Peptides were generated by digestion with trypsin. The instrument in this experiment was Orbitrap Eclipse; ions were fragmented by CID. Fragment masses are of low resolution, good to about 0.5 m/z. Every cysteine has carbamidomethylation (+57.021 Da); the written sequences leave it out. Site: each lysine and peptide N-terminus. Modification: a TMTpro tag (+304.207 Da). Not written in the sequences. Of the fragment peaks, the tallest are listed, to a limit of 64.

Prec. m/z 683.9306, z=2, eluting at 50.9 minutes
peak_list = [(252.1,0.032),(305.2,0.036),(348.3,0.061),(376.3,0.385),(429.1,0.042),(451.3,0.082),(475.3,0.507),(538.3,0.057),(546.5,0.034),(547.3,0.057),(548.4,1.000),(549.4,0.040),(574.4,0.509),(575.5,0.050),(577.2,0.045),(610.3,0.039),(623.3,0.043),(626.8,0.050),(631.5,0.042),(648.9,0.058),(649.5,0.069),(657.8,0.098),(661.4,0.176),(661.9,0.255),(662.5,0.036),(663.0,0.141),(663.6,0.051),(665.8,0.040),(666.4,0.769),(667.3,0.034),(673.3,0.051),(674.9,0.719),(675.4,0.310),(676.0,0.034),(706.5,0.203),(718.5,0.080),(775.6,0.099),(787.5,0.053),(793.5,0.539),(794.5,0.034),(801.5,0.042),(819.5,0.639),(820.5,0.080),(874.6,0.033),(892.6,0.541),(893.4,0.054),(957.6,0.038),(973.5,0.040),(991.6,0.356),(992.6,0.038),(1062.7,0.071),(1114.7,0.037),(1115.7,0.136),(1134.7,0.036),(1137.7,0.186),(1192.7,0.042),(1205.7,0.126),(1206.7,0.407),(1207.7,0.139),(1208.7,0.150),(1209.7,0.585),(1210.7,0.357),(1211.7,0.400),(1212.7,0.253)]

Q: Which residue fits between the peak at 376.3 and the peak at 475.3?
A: The spacing of 99.0 matches valine (V), whose residue mass is 99.1.

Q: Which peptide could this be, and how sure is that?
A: AVVSGTPK, 99%

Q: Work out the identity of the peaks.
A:
m/z 548.4: y_2
m/z 674.9: precursor-H2O^2
m/z 819.5: b_6
m/z 892.6: y_6
m/z 793.5: y_5
m/z 574.4: b_3
m/z 475.3: b_2
m/z 376.3: b_1
m/z 991.6: y_7
m/z 706.5: y_4
m/z 661.4: b_4
m/z 775.6: y_5-H2O
m/z 451.3: y_1
m/z 718.5: b_5
m/z 820.5: b_6 13C
m/z 649.5: y_3
m/z 348.3: a_1
m/z 893.4: y_6 13C
m/z 575.5: b_3 13C
m/z 801.5: b_6-H2O
m/z 631.5: y_3-H2O
m/z 549.4: y_2 13C
m/z 992.6: y_7 13C
m/z 546.5: a_3
m/z 794.5: y_5 13C
m/z 874.6: y_6-H2O

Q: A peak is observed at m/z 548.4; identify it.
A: m/z 548.4 = y_2; the last 2 residues (PK), charge 1+.

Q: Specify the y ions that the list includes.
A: y1, y2, y3, y4, y5, y6 and y7.